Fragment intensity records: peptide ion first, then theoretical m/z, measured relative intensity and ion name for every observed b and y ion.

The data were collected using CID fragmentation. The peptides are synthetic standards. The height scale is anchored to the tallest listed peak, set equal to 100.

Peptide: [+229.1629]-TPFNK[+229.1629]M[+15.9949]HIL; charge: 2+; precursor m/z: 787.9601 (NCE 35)
331.218 22 b1
382.245 2 y3
500.794 3 y6++
523.824 3 b5++
529.280 2 y4
575.339 3 b3
597.341 5 b6++
622.855 28 y8++
665.871 32 b7++
689.382 5 b4
722.413 100 b8++
886.538 3 y5
1000.581 3 y6
1046.640 4 b5
1193.675 3 b6
1244.702 28 y8

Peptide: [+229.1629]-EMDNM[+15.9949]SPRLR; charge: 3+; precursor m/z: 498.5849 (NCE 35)
445.237 100 y7++
490.253 6 b2
603.776 12 b8++
605.280 82 b3
628.389 6 y5
660.318 12 b9++
719.323 12 b4

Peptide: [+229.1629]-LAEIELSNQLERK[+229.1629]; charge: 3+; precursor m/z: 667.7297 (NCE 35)
266.692 25 y2++
331.213 2 y3++
343.254 22 b1
376.276 32 y1
387.755 3 y4++
414.291 12 b2
451.785 5 y5++
508.806 6 y6++
532.377 6 y2
543.334 38 b3
552.322 10 y7++
608.864 54 y8++
656.418 27 b4
661.419 18 y3
673.385 4 y9++
729.927 27 y10++
774.503 3 y4
785.461 69 b5
794.449 15 y11++
813.457 20 b12++
829.967 100 y12++
898.545 18 b6
902.562 2 y5
985.577 10 b7
1016.605 2 y6
1099.620 3 b8
1103.637 5 y7
1216.721 3 y8
1227.678 3 b9
1340.762 1 b10
1345.764 2 y9
1469.805 7 b11

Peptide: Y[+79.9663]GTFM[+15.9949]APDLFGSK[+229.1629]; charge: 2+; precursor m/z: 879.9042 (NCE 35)
301.058 3 b2
376.276 39 y1
402.106 4 b3
448.258 3 y6++
463.308 11 y2
496.784 2 y7++
520.329 35 y3
532.303 4 y8++
549.174 2 b4
605.821 8 y9++
667.398 27 y4
679.355 19 y10++
696.210 12 b5
729.879 6 y11++
758.389 4 y12++
767.247 28 b6
780.482 19 y5
864.300 21 b7
895.509 5 y6
979.327 5 b8
992.561 100 y7
1063.599 43 y8
1092.411 11 b9
1210.634 15 y9
1239.479 14 b10
1296.501 3 b11
1357.702 4 y10
1383.533 11 b12
1458.750 3 y11

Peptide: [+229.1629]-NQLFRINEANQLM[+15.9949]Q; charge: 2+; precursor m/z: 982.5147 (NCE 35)
294.112 2 y2
344.213 1 b1
407.196 2 y3
472.272 4 b2
535.254 10 y4
558.330 3 b7++
585.356 5 b3
616.806 2 y10++
622.851 8 b8++
649.297 2 y5
658.370 4 b9++
690.340 1 y11++
715.391 20 b10++
720.334 3 y6
732.424 6 b4
746.882 1 y12++
779.420 52 b11++
810.912 4 y13++
835.962 85 b12++
849.377 2 y7
888.525 10 b5
909.480 100 b13++
963.420 3 y8
1001.609 7 b6
1115.652 8 b7
1232.605 4 y10
1244.695 13 b8
1315.732 12 b9
1379.674 2 y11
1429.775 9 b10
1492.758 2 y12
1557.833 8 b11
1620.816 1 y13
1670.918 9 b12
1817.953 1 b13

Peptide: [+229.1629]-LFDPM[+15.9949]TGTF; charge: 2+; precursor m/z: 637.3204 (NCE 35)
267.134 28 y2
324.155 7 y3
343.254 10 b1
425.203 34 y4
490.323 34 b2
572.238 3 y5
605.350 100 b3
669.291 34 y6
784.318 17 y7
849.438 65 b5
931.387 7 y8
950.485 34 b6
1007.507 48 b7
1108.555 14 b8

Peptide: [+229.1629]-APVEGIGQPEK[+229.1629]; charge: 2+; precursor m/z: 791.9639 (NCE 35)
301.207 26 b1
376.276 22 y1
398.260 4 b2
497.328 8 b3
505.318 1 y2
543.803 1 y8++
602.371 100 y3
626.371 30 b4
641.864 20 y10++
683.393 21 b5
730.430 6 y4
787.451 4 y5
796.477 2 b6
853.498 9 b7
900.535 3 y6
957.557 34 y7
981.557 38 b8
1086.599 9 y8
1185.668 4 y9
1207.652 19 b10
1282.720 61 y10

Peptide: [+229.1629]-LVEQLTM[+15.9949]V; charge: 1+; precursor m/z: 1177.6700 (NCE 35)
343.254 5 b1
442.323 15 b2
571.365 33 b3
607.312 1 y5
699.424 63 b4
736.355 1 y6
812.508 100 b5
835.423 2 y7
913.556 88 b6
1060.591 50 b7

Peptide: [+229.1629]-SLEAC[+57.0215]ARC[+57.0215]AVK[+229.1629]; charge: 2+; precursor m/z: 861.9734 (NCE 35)
317.202 17 b1
376.276 61 y1
430.286 13 b2
431.760 2 y5++
467.279 3 y6++
475.344 15 y2
509.271 5 b7++
546.381 18 y3
547.294 4 y7++
559.329 56 b3
582.813 100 y8++
589.286 4 b8++
624.805 22 b9++
630.366 23 b4
647.334 7 y9++
674.339 19 b10++
703.876 8 y10++
706.412 37 y4
790.397 25 b5
933.550 19 y6
1017.535 24 b7
1093.581 22 y7
1164.618 64 y8
1177.566 7 b8
1248.603 11 b9
1293.661 25 y9
1347.671 63 b10
1406.745 19 y10

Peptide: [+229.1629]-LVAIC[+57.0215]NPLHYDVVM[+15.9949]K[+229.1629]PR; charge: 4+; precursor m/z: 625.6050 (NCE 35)
315.218 4 y3++
343.254 9 b1
442.323 30 b2
463.922 57 y9+++
487.805 57 y6++
513.360 100 b3
533.967 61 y11+++
545.318 26 y7++
571.982 13 y12+++
686.699 13 y15+++
695.379 91 y9++
705.892 9 b10++
743.416 17 b15+++
751.921 17 y10++
763.405 74 b11++
775.767 4 b16+++
776.465 9 y4
786.474 17 b5
800.448 35 y11++
812.940 4 b12++
857.469 22 y12++
900.517 48 b6
937.484 9 y13++
1110.654 17 b8

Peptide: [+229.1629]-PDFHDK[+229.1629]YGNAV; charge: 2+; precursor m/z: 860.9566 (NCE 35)
360.188 1 y4
442.250 73 b2
498.272 8 y7++
523.251 2 y5
566.801 3 y8++
589.318 16 b3
599.835 24 b6++
640.335 3 y9++
681.366 38 b7++
697.849 2 y10++
709.877 17 b8++
726.377 26 b4
766.899 97 b9++
802.417 93 b10++
841.404 100 b5
880.509 87 y6
995.536 16 y7
1132.595 14 y8
1198.662 2 b6
1279.663 53 y9
1361.725 1 b7

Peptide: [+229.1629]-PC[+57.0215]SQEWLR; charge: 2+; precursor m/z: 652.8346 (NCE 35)
288.203 3 y2
474.282 51 y3
487.254 10 b2
574.286 7 b3
603.325 7 y4
702.344 18 b4
731.383 4 y5
818.416 10 y6
831.387 100 b5
978.446 7 y7
1017.466 40 b6
1130.550 32 b7